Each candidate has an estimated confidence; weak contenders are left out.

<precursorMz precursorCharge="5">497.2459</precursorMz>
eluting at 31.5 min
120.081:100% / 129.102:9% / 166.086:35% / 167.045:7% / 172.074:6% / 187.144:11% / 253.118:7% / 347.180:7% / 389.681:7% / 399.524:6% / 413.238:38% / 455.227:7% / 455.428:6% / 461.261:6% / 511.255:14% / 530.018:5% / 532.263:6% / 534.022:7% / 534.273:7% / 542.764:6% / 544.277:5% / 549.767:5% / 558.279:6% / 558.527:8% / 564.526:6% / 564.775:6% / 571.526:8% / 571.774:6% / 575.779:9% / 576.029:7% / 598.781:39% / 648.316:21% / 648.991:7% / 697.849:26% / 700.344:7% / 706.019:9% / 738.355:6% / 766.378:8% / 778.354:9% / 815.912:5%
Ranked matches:
1. NRERHPGSFDVVHVKDANGNSF - 90%
PTMs: none; Molecular formula: C106H160N36O34; Matched intensity: 59%; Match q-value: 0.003; Measured neutral mass: 2481.193 Da; Peptide ends: one end was not made by the enzyme
Fragment annotation: 120.081 = Imm-F, 166.086 = y1, 253.118 = y2, 347.180 = b5(2+), 399.524 = b10(3+), 511.255 = b13(3+), 532.263 = b9-H2O(2+), 544.277 = b14(3+), 598.781 = b10(2+), 648.316 = b11(2+), 648.991 = b17(3+), 697.849 = b12(2+), 706.019 = b19(3+), 766.378 = b13(2+), 815.912 = b14(2+)

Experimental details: Organism of origin: Homo sapiens. Anti-HA immunoprecipitation from HEK 293T cells; S-trap digestion with chymotrypsin, reduction and alkylation, Oasis HLB cleanup; nanoAcquity nanoLC on Q Exactive Plus, DDA Top10; Proteome Discoverer search for arginine methylation. Sample conditions: strain: HEK 293T; extract: chymotrypsin digest. The enzyme used for digestion was chymotrypsin. Fragmentation by HCD.